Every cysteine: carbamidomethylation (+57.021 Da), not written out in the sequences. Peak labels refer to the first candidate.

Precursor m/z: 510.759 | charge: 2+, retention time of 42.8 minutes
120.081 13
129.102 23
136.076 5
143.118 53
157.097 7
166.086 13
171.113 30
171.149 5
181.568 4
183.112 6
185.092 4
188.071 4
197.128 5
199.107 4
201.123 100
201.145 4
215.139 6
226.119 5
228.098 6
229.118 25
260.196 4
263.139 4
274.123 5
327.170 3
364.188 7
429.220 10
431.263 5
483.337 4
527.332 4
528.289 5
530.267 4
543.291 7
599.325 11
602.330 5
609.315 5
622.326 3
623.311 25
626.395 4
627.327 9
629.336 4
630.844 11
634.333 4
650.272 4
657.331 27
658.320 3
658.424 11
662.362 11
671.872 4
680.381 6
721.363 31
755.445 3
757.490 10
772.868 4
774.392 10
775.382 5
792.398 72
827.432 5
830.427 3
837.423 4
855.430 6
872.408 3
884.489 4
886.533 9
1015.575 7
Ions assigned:
| m/z | ion |
|---|---|
| 166.09 | y1 +F |
| 364.19 | y3 +PT |
| 634.33 | y5 +RN |
| 721.36 | y6 +S |
| 792.40 | y7 +A |
| 229.12 | b2 +DL |
| 543.29 | b5 +ASR |
| 657.33 | b6 +N |
| 855.43 | b8 +PT |
| 774.39 | y7-H2O |
| 775.38 | y7-NH3 |
| 263.14 | b5-H2O²⁺ |
| 837.42 | b8-H2O |
| 201.12 | a2 |
| 629.34 | a6 |
| 827.43 | a8 |
| 171.11 | internal PT-CO |
| 199.11 | internal PT |
| 429.22 | internal ASRN |
| 120.08 | imm. F |
Candidate: DLASRNPTF, 0.99
Modifications: none
Molecular formula: C44H69N13O15
Monoisotopic mass: 1019.5036 Da
Intensity explained: 54%
Bond coverage: 6 of 8
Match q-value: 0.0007
Measured neutral mass: 1019.503 Da
Order taken from the database: D1-L2, P7-T8

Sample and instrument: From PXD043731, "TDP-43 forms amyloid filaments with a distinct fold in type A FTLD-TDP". In terms of species, the sample is from Homo sapiens. Proteins were digested with chymotrypsin. Precursors were fragmented using HCD; instrument: Orbitrap Eclipse.